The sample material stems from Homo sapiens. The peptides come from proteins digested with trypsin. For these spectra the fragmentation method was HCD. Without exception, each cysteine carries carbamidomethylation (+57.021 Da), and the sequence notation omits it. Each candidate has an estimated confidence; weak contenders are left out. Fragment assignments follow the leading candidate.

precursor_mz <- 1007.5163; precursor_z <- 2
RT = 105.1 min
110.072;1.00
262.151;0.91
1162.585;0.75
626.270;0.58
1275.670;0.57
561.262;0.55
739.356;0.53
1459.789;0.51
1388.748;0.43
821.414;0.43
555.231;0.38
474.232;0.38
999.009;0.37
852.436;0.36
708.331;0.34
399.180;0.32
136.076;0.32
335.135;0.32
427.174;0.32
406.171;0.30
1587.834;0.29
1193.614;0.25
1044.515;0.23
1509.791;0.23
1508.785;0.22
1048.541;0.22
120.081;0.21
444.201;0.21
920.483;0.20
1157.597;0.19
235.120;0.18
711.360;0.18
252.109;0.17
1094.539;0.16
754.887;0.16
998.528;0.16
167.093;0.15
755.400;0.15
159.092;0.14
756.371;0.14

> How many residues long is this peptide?
A total of 18 residues.

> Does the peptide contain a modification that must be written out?
No reportable modification.

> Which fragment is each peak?
imm H (110.072); y2 (262.151); y10 (1162.585); b6 (626.270); y11 (1275.670); y5 (561.262); b7 (739.356); y13 (1459.789); y12 (1388.748); y7 (821.414); b5 (555.231); y4 (474.232); b8 (852.436); y6 (708.331); a4 (399.180); b4 (427.174); y14 (1587.834); b11 (1193.614); y9 (1048.541); imm F (120.081); y8 (920.483); a7 (711.360); b10 (1094.539)

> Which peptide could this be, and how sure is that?
MTGHQALINQVLFSPDSR (prob. 99%)